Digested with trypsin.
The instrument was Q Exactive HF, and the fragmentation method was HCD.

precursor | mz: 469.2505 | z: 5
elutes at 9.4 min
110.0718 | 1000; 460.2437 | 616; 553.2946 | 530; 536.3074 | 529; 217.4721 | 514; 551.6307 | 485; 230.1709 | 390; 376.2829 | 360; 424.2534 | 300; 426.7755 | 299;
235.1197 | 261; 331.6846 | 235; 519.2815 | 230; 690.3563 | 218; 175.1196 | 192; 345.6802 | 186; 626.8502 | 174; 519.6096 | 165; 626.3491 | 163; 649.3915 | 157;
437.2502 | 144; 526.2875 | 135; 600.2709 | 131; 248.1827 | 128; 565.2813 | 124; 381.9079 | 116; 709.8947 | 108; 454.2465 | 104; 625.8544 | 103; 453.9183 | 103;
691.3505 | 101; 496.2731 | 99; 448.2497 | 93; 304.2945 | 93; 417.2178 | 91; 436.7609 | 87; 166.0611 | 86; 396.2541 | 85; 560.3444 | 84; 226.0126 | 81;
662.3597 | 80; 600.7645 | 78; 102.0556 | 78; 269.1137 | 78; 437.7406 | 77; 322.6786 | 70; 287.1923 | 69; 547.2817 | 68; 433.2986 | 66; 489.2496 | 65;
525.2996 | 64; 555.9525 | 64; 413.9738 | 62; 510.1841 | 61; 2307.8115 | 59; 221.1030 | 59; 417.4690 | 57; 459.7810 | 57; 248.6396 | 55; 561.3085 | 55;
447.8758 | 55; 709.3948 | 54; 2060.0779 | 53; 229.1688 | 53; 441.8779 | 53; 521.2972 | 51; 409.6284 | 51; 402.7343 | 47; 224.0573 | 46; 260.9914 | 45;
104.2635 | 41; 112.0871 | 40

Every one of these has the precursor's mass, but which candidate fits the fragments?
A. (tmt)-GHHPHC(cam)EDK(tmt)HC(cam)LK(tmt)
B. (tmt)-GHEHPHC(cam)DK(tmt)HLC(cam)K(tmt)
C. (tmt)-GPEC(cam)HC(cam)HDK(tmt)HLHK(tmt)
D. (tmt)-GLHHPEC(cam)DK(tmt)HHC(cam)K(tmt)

(tmt)-GHEHPHC(cam)DK(tmt)HLC(cam)K(tmt), candidate B. b and y ions with a match: 8 for A, 13 for B, 2 for C and 3 for D.

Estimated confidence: near certain
Matched peaks: 110.0718 = H immonium, 553.2946 = b3, 536.3074 = y2, 551.6307 = y9+++, 230.1709 = intact tag, 424.2534 = b2, 235.1197 = int HP, 519.2815 = y8+++, 690.3563 = b4, 345.6802 = b4++, 649.3915 = y3, 600.2709 = b8++, 565.2813 = b10+++, 381.9079 = y5+++, 709.8947 = y7++, 396.2541 = a2, 662.3597 = a4, 102.0556 = E immonium, 287.1923 = b1, 525.2996 = a3